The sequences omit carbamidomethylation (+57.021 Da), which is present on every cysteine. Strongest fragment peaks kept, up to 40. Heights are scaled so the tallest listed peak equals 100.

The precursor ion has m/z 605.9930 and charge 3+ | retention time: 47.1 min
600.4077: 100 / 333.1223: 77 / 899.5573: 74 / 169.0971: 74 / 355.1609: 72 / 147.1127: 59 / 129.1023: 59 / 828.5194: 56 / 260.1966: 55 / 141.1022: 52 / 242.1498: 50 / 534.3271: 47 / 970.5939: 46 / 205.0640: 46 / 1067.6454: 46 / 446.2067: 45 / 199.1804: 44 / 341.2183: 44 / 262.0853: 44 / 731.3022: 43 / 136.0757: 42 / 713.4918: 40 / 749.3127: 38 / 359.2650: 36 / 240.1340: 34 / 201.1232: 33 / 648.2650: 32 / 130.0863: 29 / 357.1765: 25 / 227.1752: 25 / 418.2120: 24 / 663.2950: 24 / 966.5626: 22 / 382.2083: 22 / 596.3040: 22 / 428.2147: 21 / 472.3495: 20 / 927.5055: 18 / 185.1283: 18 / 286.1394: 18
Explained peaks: y1 = 147.1127, y2 = 260.1966, y3 = 359.2650, y4 = 472.3495, y6 = 600.4077, y7 = 713.4918, y8 = 828.5194, y9 = 899.5573, y10 = 970.5939, y11 = 1067.6454, y11^2 = 534.3271, b2 = 205.0640, b3 = 262.0853, b4 = 333.1223, b5 = 446.2067, b7 = 648.2650, b8 = 749.3127, y1-H2O = 129.1023, y1-NH3 = 130.0863, b5-CH4SO = 382.2083, b8-H2O = 731.3022, a5 = 418.2120, int PA-CO = 141.1022, int PA = 169.0971, int AL = 185.1283, int LS = 201.1232, int PAA = 240.1340, int GAL = 242.1498, int DLG = 286.1394, int GAIV = 341.2183, int PAAD = 355.1609, int ADLG = 357.1765
Candidate: M[+15.9949]GGALSN[+0.9840]TPAADLGAIVIK
Match probability: 95%
Modifications: oxidation on M1 and deamidation on N7 | Calculated mass: 1814.9448 Da | Observed mass: 1814.957 Da | Residues whose order the peaks leave open: M1-G2, S6-N7, G14-A15

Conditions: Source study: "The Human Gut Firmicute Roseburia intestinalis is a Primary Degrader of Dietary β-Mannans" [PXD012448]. Species: Roseburia intestinalis L1-82. Conditions of this sample: strain: L1-82; genome: PRJNA30005; medium: YCFA with 0.5% glucose; time: mid-exponential phase. Proteins were digested with trypsin. Data were collected with HCD fragmentation on Q Exactive.